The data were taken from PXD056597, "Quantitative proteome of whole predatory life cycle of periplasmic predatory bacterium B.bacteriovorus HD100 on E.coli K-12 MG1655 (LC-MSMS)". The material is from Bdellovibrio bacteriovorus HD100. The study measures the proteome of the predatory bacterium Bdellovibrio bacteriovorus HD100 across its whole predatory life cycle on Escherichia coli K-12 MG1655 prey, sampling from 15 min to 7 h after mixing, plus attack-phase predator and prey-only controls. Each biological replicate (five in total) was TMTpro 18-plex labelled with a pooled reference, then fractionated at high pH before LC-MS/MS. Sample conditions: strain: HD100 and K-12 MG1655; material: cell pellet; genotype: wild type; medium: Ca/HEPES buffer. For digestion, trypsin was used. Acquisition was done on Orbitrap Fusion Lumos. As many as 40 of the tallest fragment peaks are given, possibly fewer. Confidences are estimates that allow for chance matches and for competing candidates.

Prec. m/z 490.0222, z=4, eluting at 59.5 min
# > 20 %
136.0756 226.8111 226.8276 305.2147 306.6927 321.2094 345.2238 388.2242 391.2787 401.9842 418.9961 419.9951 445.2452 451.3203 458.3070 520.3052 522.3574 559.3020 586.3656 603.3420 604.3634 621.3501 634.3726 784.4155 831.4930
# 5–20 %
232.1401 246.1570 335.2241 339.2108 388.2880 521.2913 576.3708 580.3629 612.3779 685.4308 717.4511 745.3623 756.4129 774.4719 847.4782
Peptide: [+304.2071]-GIHYNLDYPEK[+304.2071] 99%
Elemental formula: C78[13C]14H139N17[15N]4O25; Precursor neutral mass: 1956.060 Da; Order taken from the database: G1-H3, L6-D7
Fragment matches: 136.08 [imm(Y)]; 305.21 [tag ion]; 306.69 [b3++]; 339.21 [y3++]; 388.22 [b4++]; 445.25 [b5++]; 451.32 [y1]; 559.30 [b7++]; 580.36 [y2]; 612.38 [b3]; 745.36 [b10-NH3++]
Further peaks fit a co-eluting peptide: [+304.2071]-SAGTYVQIVAR, 3+, precursor 490.29. Ions: 246.16 [y2]; 345.22 [y3]; 458.31 [y4]; 520.31 [b3]; 586.37 [y5]; 621.35 [b4]; 685.43 [y6]; 784.42 [b5]